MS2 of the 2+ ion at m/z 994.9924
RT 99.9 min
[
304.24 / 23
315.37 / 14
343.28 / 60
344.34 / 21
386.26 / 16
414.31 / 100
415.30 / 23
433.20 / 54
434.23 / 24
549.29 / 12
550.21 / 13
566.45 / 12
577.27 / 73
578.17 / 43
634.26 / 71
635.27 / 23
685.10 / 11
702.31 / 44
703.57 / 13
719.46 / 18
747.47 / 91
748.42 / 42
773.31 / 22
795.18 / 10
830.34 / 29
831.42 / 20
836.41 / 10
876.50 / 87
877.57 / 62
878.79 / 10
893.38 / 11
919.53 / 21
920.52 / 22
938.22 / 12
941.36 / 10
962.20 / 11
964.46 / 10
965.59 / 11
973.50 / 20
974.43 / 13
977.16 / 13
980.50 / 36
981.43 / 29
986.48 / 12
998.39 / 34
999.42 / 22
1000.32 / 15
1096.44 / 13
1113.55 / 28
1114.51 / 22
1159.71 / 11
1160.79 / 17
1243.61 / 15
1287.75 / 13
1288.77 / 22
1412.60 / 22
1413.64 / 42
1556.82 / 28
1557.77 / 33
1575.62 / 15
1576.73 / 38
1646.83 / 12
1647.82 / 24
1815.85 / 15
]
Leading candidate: (+229.16)-LAYGLEDPAGAGPDEER (99%)
Modified residues: a TMT 6/10/11-plex tag on the N-terminus
Chemical formula: C83[13C]4H134N21[15N]O31
Calculated monoisotopic mass: 1987.9690 Da
Intensity explained: 66%
Source protein: Anaphase-promoting complex subunit 1 (PAPYR_4389, A0ABQ8UK94)
Measured neutral mass: 1987.970 Da
Order taken from the database: P8-A9, G12-D14, E16-R17
Ions assigned:
[
304.24 / 23 (y2)
315.37 / 14 (a1)
343.28 / 60 (b1)
344.34 / 21 (unassigned)
386.26 / 16 (a2)
414.31 / 100 (b2)
415.30 / 23 (b2+i)
433.20 / 54 (y3)
434.23 / 24 (unassigned)
549.29 / 12 (a3)
550.21 / 13 (unassigned)
566.45 / 12 (unassigned)
577.27 / 73 (b3)
578.17 / 43 (unassigned)
634.26 / 71 (b4)
635.27 / 23 (b4+i)
685.10 / 11 (unassigned)
702.31 / 44 (y6)
703.57 / 13 (unassigned)
719.46 / 18 (a5)
747.47 / 91 (b5)
748.42 / 42 (b5+i)
773.31 / 22 (y7)
795.18 / 10 (unassigned)
830.34 / 29 (y8)
831.42 / 20 (y8+i)
836.41 / 10 (unassigned)
876.50 / 87 (b6)
877.57 / 62 (b6+i)
878.79 / 10 (unassigned)
893.38 / 11 (unassigned)
919.53 / 21 (unassigned)
920.52 / 22 (unassigned)
938.22 / 12 (unassigned)
941.36 / 10 (unassigned)
962.20 / 11 (unassigned)
964.46 / 10 (unassigned)
965.59 / 11 (unassigned)
973.50 / 20 (b7-H2O)
974.43 / 13 (b7-H2O+i)
977.16 / 13 (unassigned)
980.50 / 36 (unassigned)
981.43 / 29 (unassigned)
986.48 / 12 (unassigned)
998.39 / 34 (y10)
999.42 / 22 (y10+i)
1000.32 / 15 (unassigned)
1096.44 / 13 (y11-NH3)
1113.55 / 28 (y11)
1114.51 / 22 (y11+i)
1159.71 / 11 (b9)
1160.79 / 17 (unassigned)
1243.61 / 15 (unassigned)
1287.75 / 13 (b11)
1288.77 / 22 (unassigned)
1412.60 / 22 (y14)
1413.64 / 42 (unassigned)
1556.82 / 28 (b14)
1557.77 / 33 (unassigned)
1575.62 / 15 (y15)
1576.73 / 38 (unassigned)
1646.83 / 12 (y16)
1647.82 / 24 (unassigned)
1815.85 / 15 (unassigned)
]

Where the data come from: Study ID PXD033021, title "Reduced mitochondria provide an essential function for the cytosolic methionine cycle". Biological source: Paratrimastix pyriformis. Protein cleavage by trypsin. Instrument: Orbitrap Fusion (fragmentation by CID). Fragments were measured at unit resolution, so match them within 0.5 m/z.